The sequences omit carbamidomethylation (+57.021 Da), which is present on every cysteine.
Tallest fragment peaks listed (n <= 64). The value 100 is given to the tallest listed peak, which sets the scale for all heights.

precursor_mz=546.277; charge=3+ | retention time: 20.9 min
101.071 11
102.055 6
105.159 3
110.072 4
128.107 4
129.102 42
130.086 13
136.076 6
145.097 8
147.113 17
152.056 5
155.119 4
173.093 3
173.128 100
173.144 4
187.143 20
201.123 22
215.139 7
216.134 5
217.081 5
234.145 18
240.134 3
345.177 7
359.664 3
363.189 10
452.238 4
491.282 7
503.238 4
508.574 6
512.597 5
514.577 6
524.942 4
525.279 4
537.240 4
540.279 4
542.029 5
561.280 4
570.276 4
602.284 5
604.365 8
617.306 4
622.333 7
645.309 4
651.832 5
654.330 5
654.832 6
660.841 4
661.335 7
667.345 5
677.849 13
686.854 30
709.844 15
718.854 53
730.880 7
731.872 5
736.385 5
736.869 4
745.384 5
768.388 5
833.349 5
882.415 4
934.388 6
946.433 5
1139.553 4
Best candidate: TVEM[Oxidation]RDGEVIKESK
Certainty: very high, 99%
Mods: oxidation on M4
Monoisotopic mass: 1635.8138 Da
Intensity explained: 67%
Backbone bonds with an ion: 9 of 13
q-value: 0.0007
Taxon: Homo sapiens
Order not shown by the fragments: M4-E8
Ions assigned: 173.128 -> a2+, 718.854 -> y12++, 129.102 -> y1-H2O+, 686.854 -> y12-CH4SO++, 201.123 -> b2+, 234.145 -> y2+, 147.113 -> y1+, 709.844 -> y12-H2O++, 130.086 -> y1-NH3+, 363.189 -> y3+, 604.365 -> y5+, 345.177 -> y3-H2O+, 491.282 -> y4+, 622.333 -> y11-CH4SO++, 102.055 -> imm(E), 654.832 -> y11++ 13C, 934.388 -> b8+, 654.330 -> y11++, 512.597 -> y13+++, 768.388 -> y13++, 217.081 -> internal-ES, 216.134 -> y2-H2O+, 736.385 -> y13-CH4SO++, 525.279 -> precursor-CH4SO+++ 13C, 524.942 -> precursor-CH4SO+++, 540.279 -> precursor-H2O+++, 173.093 -> y3-H2O++

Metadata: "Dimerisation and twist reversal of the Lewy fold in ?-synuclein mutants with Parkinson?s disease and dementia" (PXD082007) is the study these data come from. Organism of origin: Homo sapiens. Conditions of this sample: material: brain; extract: sarkosyl-insoluble fraction; method: label-free LC-MS/MS, Q Exactive Plus. The peptides result from digestion with trypsin. Fragment ions were generated by HCD.